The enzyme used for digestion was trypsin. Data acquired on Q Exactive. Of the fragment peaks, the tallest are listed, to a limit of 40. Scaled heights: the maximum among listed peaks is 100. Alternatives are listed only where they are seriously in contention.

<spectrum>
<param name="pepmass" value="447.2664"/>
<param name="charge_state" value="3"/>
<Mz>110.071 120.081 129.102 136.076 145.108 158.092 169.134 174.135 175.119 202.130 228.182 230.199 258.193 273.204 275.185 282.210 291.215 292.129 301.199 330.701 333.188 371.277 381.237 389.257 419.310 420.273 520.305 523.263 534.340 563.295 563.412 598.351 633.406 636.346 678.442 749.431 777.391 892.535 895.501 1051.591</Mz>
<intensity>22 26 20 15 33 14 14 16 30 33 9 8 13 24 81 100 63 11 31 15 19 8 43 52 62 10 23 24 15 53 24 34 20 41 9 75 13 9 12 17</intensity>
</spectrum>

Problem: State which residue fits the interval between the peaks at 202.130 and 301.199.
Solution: The residue matching the gap of 99.069 is valine (V), residue mass 99.068.

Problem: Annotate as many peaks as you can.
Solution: immonium F 120.08; cleaved tag 145.11; a1 174.14; b1 202.13; a2 273.20; y2++ 282.21; y1 291.22; b2 301.20; y4++ 389.26; a3 420.27; y6++ 520.31; b4 563.30; y2 563.41; y3 678.44; b6 777.39; y5 892.54

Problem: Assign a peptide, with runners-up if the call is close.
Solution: [iTRAQ4plex]-GVFDVDK[iTRAQ4plex]K[iTRAQ4plex] - strong, 90%

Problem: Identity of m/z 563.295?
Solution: Peak at m/z 563.295, assigned b4: the first 4 residues (GVFD), charge 1+.

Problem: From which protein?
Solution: Succinyl-CoA:3-ketoacid coenzyme A transferase 1, mitochondrial (Oxct1, Q9D0K2), residues 474 to 481.

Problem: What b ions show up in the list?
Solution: b1, b2, b4 and b6.